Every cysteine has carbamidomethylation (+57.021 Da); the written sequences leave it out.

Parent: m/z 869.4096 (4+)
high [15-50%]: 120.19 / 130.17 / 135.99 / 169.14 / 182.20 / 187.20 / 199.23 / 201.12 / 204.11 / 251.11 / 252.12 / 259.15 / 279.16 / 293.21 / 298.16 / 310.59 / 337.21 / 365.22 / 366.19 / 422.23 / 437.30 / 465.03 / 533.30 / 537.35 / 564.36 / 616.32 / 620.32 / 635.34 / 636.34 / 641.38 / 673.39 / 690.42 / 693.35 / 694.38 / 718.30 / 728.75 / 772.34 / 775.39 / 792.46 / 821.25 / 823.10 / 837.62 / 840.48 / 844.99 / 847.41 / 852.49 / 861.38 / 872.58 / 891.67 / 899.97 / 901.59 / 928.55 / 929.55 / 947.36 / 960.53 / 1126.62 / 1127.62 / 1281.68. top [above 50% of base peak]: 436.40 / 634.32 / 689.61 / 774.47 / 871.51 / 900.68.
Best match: no peptide assigned

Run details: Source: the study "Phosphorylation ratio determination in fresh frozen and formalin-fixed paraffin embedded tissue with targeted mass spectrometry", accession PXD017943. The biological material was derived from Homo sapiens. Experimental condition: material: fresh frozen brain tissue; clinical group: normal brain. Instrument = Orbitrap Fusion Lumos. MS2 resolution: low (0.5 m/z tolerance).